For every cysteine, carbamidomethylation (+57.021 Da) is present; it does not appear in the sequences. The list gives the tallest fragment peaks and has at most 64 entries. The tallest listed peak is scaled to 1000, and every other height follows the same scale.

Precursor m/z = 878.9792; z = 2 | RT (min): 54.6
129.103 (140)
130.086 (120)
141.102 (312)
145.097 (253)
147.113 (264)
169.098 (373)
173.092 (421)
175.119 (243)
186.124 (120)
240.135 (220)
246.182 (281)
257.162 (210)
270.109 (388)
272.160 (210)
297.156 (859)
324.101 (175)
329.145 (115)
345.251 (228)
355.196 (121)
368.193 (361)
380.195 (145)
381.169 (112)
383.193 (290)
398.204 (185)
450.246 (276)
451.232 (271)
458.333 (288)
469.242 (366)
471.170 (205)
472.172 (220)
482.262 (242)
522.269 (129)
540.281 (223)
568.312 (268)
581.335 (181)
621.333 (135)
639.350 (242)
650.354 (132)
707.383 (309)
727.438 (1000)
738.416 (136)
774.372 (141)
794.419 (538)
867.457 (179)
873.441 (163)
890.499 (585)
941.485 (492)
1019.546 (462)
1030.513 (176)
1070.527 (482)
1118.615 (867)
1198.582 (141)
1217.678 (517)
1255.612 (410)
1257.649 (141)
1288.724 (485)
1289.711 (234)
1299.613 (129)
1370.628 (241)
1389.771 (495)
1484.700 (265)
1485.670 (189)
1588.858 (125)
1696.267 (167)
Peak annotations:
- 147.113: y1 +K
- 246.182: y2 +V
- 345.251: y3 +V
- 458.333: y4 +I
- 727.438: y7 +PGD
- 890.499: y8 +Y
- 1019.546: y9 +E
- 1118.615: y10 +V
- 1217.678: y11 +V
- 1288.724: y12 +A
- 1389.771: y13 +T
- 1588.858: y15 +AQ
- 169.098: b2 +AP
- 240.135: b3 +A
- 368.193: b4 +Q
- 469.242: b5 +T
- 540.281: b6 +A
- 639.350: b7 +V
- 738.416: b8 +V
- 867.457: b9 +E
- 1030.513: b10 +Y
- 1299.613: b13 +PGD
- 129.103: y1-H2O
- 130.086: y1-NH3
- 451.232: b5-H2O
- 522.269: b6-H2O
- 621.333: b7-H2O
- 141.102: a2
- 145.097: internal TA-CO
- 173.092: internal TA
- 270.109: internal PGD
- 272.160: internal TAV
- 297.156: internal PAQ
- 383.193: internal PGDI
- 398.204: internal PAQT
- 482.262: internal PGDIV
- 568.312: internal PAQTAV
- 581.335: internal PGDIVV
Top candidate: APAQTAVVEYPGDIVVK
Assignment confidence: confident
Alternative assignments: none in contention
Modifications: none; Elemental formula: C80H129N19O25; From protein: GH25425p (Dmel\CG6180, Q9VK60); Protein's organism: Drosophila melanogaster; Order taken from the database: A1-P2, P11-D13

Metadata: Organism of origin: Drosophila melanogaster. The sample: material: flight muscle. The digestion used trypsin. Fragmentation: HCD; instrument: Q Exactive HF.